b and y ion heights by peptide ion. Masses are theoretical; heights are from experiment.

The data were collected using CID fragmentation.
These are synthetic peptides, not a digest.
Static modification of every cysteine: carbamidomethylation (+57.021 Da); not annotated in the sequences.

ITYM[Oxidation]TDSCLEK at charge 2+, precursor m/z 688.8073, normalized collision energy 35
215.14  0.03 b2
276.16  0.02 y2
376.17  0.01 y6^2
378.20  0.05 b3
389.24  0.03 y3
500.21  0.03 y8^2
525.24  0.10 b4
549.27  0.05 y4
581.74  1.00 y9^2
626.29  0.03 b5
632.27  0.18 y10^2
636.30  0.13 y5
741.31  0.05 b6
751.33  0.18 y6
828.34  0.02 b7
852.38  0.45 y7
988.38  0.02 b8
999.41  0.27 y8
1101.46  0.03 b9
1162.48  0.30 y9
1230.50  0.08 b10
1263.52  0.05 y10

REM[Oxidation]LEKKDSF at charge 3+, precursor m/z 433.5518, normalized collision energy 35
166.09  0.55 y1
217.10  0.16 b3^2
253.12  0.30 y2
273.64  0.02 b4^2
286.15  0.42 b2
312.67  0.40 y5^2
338.16  0.03 b5^2
368.15  0.15 y3
377.19  0.06 y6^2
402.21  0.03 b6^2
433.19  0.02 b3
466.26  0.33 b7^2
496.24  0.29 y4
507.25  0.45 y8^2
523.77  0.57 b8^2
546.27  0.54 b4
567.28  1.00 b9^2
571.77  0.04 y9^2
624.34  0.52 y5
675.31  0.41 b5
753.38  0.13 y6
803.41  0.11 b6
866.46  0.02 y7
931.50  0.01 b7
1013.50  0.01 y8

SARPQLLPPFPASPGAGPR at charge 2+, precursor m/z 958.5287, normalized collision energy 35
315.18  0.04 b3
329.19  0.01 y3
400.23  0.01 y4
405.22  0.01 y9^2
412.23  0.01 b4
457.25  0.02 y5
478.75  0.02 y10^2
527.28  0.01 y11^2
540.29  0.02 b5
554.30  0.08 y6
554.32  0.08 b10^2
575.80  0.06 y12^2
632.35  0.01 y13^2
638.36  0.01 b12^2
641.34  0.02 y7
653.37  0.06 b6
712.37  0.02 y8
730.41  0.01 b14^2
758.92  0.02 b15^2
766.46  0.32 b7
794.44  0.03 b16^2
801.44  0.02 y16^2
809.43  0.13 y9
863.51  0.04 b8
879.49  0.07 y17^2
915.01  0.09 y18^2
1053.55  0.06 y11
1107.63  0.15 b10
1150.60  1.00 y12
1204.68  0.01 b11
1263.68  0.15 y13
1275.72  0.05 b12
1362.75  0.15 b13
1376.77  0.04 y14
1459.81  0.01 b14
1504.83  0.01 y15
1516.83  0.03 b15
1587.86  0.05 b16
1601.88  0.36 y16
1644.89  0.06 b17
1741.94  0.02 b18

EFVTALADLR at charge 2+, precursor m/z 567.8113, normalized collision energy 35
175.12  0.02 y1
277.12  0.11 b2
288.20  0.10 y2
294.18  0.01 y5^2
329.70  0.01 y6^2
376.19  0.11 b3
380.22  0.04 y7^2
403.23  0.52 y3
429.76  0.05 y8^2
474.27  1.00 y4
477.23  0.05 b4
503.29  0.01 y9^2
548.27  0.15 b5
587.35  0.65 y5
658.39  0.30 y6
661.36  0.13 b6
732.39  0.10 b7
759.44  0.50 y7
847.42  0.03 b8
858.50  0.18 y8
960.50  0.02 b9
1005.57  0.01 y9

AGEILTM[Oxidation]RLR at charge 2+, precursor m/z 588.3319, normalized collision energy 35
175.12  0.21 y1
258.11  0.31 b3
288.20  0.19 y2
371.19  0.33 b4
403.24  0.11 y6^2
444.30  0.17 y3
444.73  0.17 b8^2
459.78  1.00 y7^2
484.28  0.12 b5
501.28  0.32 b9^2
524.30  0.39 y8^2
552.81  0.37 y9^2
591.34  0.01 y4
692.39  0.11 y5
732.36  0.10 b7
805.47  0.13 y6
888.46  0.09 b8
918.56  0.05 y7
1001.54  0.38 b9
1047.60  0.15 y8
1104.62  0.01 y9

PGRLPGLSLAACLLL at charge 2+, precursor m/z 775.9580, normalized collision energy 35
245.19  0.02 y2
311.18  0.05 b3
346.22  0.02 b7^2
358.27  0.03 y3
424.27  0.11 b4
446.27  0.01 b9^2
481.79  0.03 b10^2
517.31  0.06 b11^2
518.30  0.02 y4
521.32  0.02 b5
578.34  0.04 b6
589.34  0.08 y5
597.33  0.34 b12^2
653.87  0.76 b13^2
660.37  0.14 y6
691.42  0.15 b7
710.41  1.00 b14^2
727.43  0.02 y14^2
860.49  0.02 y8
891.54  0.16 b9
962.58  0.16 b10
973.58  0.03 y9
1030.60  0.02 y10
1033.62  0.13 b11
1127.65  0.13 y11
1193.65  0.03 b12
1240.73  0.03 y12
1306.73  0.05 b13
1396.83  0.01 y13
1453.86  0.04 y14

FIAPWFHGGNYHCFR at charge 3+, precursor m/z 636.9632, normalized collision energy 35
261.16  0.10 b2
310.14  0.01 y4^2
322.19  0.01 y2
332.20  0.05 b3
391.67  0.01 y5^2
429.25  0.01 b4
477.21  0.01 y7^2
482.22  0.02 y3
505.72  0.03 y8^2
507.25  0.01 b9^2
564.27  0.03 b10^2
574.25  0.02 y9^2
615.33  0.02 b5
619.28  0.09 y4
647.78  0.01 y10^2
714.34  0.01 b12^2
740.82  0.05 y11^2
762.40  0.01 b6
782.34  0.01 y5
789.35  0.75 y12^2
794.35  0.01 b13^2
824.86  1.00 y13^2
867.89  0.01 b14^2
881.41  0.05 y14^2
896.38  0.01 y6
899.46  0.01 b7
953.40  0.01 y7
956.48  0.01 b8
1010.43  0.01 y8
1013.50  0.01 b9
1127.54  0.01 b10
1147.48  0.01 y9
1290.61  0.01 b11
1294.55  0.01 y10
1480.63  0.01 y11

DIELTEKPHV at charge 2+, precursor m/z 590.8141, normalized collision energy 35
229.12  0.23 b2
255.15  0.10 y2
305.17  0.01 y5^2
352.20  0.28 y3
358.16  0.43 b3
415.22  0.01 b7^2
463.75  0.02 b8^2
471.24  0.14 b4
476.76  0.43 y8^2
480.29  0.36 y4
532.27  0.56 b9^2
533.30  0.33 y9^2
572.29  0.15 b5
609.34  0.30 y5
701.34  0.07 b6
710.38  1.00 y6
823.47  0.55 y7
829.43  0.02 b7
926.48  0.03 b8
952.51  0.32 y8
1063.54  0.02 b9
1065.59  0.01 y9

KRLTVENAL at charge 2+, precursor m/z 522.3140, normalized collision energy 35
203.14  0.06 y2
250.17  0.01 b4^2
285.20  0.05 b2
317.18  0.05 y3
364.23  0.03 b6^2
398.29  0.08 b3
421.25  0.15 b7^2
446.22  0.02 y4
456.77  1.00 b8^2
499.34  0.15 b4
545.29  0.01 y5
598.40  0.15 b5
646.34  0.01 y6
727.45  0.25 b6
759.42  0.01 y7
841.49  0.09 b7
912.53  0.04 b8
915.53  0.04 y8

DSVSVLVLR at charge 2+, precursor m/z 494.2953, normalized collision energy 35
175.12  0.17 y1
203.07  0.06 b2
250.68  0.01 y4^2
288.20  0.31 y2
300.22  0.01 y5^2
302.13  0.14 b3
387.27  0.42 y3
389.17  0.13 b4
393.27  0.14 y7^2
436.78  0.01 y8^2
488.24  0.02 b5
500.36  0.80 y4
599.42  0.29 y5
601.32  0.22 b6
686.46  1.00 y6
700.39  0.15 b7
785.52  0.17 y7
813.47  0.16 b8

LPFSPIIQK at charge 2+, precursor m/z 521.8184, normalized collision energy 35
147.11  0.01 y1
211.14  0.06 b2
251.17  0.01 y4^2
275.17  0.02 y2
299.70  0.04 y5^2
343.22  0.01 y6^2
358.21  0.03 b3
388.26  0.02 y3
416.75  0.06 y7^2
445.24  0.04 b4
465.28  1.00 y8^2
501.34  0.01 y4
542.30  0.01 b5
598.39  0.19 y5
655.38  0.03 b6
685.42  0.20 y6
768.47  0.02 b7
832.49  0.27 y7
896.52  0.03 b8
929.55  0.04 y8